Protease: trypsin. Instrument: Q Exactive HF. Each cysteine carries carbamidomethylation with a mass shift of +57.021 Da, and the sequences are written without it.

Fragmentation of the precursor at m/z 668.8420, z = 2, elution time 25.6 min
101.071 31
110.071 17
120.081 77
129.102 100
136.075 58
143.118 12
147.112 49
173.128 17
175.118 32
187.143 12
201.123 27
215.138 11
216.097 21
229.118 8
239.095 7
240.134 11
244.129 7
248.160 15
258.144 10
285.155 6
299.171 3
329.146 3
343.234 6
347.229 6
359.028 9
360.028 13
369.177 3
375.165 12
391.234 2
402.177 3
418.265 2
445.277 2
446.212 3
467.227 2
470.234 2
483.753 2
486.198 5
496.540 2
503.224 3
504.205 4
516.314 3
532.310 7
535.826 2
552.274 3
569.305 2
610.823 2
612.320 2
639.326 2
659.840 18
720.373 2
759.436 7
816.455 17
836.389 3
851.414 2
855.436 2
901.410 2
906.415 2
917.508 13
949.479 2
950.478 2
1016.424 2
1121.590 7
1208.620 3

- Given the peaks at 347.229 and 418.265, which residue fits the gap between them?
  Observed 71.036, residue mass 71.037, matched to alanine (A).

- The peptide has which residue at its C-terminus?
  That is lysine (K).

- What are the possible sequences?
  QSGFTGGGINAVTK (probable, 90%)

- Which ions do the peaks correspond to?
  129.102 (y1-H2O), 120.081 (Imm-F), 147.112 (y1), 101.071 (a1), 216.097 (b2), 659.840 (parent-H2O(2+)), 816.455 (y9), 248.160 (y2), 917.508 (y10), 1121.590 (y12), 759.436 (y8), 532.310 (y5), 347.229 (y3), 285.155 (int. GIN), 504.205 (b5-NH3), 402.177 (b4-H2O), 299.171 (int. INA), 503.224 (b5-H2O), 1208.620 (y13), 418.265 (y4), 901.410 (b10-H2O)

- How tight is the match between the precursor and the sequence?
  theoretical_mz=668.8464; error=-6.6 ppm.

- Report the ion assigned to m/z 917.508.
  That peak, m/z 917.508, is y10: the last 10 residues (TGGGINAVTK), charge 1+.

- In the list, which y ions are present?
  y1, y2, y3, y4, y5, y8, y9, y10, y12 and y13.